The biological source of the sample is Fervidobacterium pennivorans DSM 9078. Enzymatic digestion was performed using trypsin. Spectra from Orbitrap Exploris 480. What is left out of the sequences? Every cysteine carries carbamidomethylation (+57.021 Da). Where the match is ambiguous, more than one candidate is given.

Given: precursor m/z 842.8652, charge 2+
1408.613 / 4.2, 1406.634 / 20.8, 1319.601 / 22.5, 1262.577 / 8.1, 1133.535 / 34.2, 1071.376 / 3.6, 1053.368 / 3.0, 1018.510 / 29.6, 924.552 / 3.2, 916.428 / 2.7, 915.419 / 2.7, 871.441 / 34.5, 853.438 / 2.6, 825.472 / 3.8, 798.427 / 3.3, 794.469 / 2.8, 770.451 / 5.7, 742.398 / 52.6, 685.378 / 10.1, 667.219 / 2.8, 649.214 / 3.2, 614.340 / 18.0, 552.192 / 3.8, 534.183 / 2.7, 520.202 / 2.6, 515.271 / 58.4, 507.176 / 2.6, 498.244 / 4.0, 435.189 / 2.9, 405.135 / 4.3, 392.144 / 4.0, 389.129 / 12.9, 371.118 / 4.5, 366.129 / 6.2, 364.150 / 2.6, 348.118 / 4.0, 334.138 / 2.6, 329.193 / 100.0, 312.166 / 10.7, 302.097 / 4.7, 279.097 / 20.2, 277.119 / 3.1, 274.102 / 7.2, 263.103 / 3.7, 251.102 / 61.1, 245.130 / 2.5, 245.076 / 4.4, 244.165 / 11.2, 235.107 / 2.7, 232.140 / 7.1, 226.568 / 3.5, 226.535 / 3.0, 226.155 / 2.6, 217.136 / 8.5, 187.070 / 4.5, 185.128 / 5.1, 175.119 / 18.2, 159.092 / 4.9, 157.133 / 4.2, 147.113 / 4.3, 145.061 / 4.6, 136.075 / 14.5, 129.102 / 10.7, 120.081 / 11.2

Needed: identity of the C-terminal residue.
Arginine (R).

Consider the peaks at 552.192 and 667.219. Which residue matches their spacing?
Gap: 115.027 | Match: aspartate (D) | Residue mass: 115.027

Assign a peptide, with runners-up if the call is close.
DYSGEDFEGAVWPGR
Assignment confidence: 99%

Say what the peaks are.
[(120.081, "imm(F)"), (136.075, "imm(Y)"), (145.061, "int. SG"), (159.092, "imm(W)"), (175.119, "y(1)"), (187.070, "int. GE"), (232.140, "y(2)"), (235.107, "int. DF-CO"), (245.076, "int. ED"), (251.102, "a(2)"), (263.103, "int. DF"), (274.102, "int. SGE"), (277.119, "int. FE"), (279.097, "b(2)"), (302.097, "int. GED"), (312.166, "y(3)-NH3"), (329.193, "y(3)"), (334.138, "int. FEG"), (348.118, "b(3)-H2O"), (366.129, "b(3)"), (389.129, "int. SGED"), (392.144, "int. EDF"), (405.135, "b(4)-H2O"), (498.244, "y(4)-NH3"), (515.271, "y(4)"), (534.183, "b(5)-H2O"), (552.192, "b(5)"), (614.340, "y(5)"), (649.214, "b(6)-H2O"), (667.219, "b(6)"), (685.378, "y(6)"), (742.398, "y(7)"), (853.438, "y(8)-H2O"), (871.441, "y(8)"), (1018.510, "y(9)"), (1053.368, "b(10)-H2O"), (1133.535, "y(10)"), (1262.577, "y(11)"), (1319.601, "y(12)"), (1406.634, "y(13)")]

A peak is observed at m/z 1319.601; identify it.
The peak at m/z 1319.601 is assigned to y(12), which represents the last 12 residues (GEDFEGAVWPGR), charge 1+.

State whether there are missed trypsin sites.
Missed sites: 0.

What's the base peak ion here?
Assignment for m/z 329.193: y(3), i.e. the last 3 residues (PGR), charge 1+.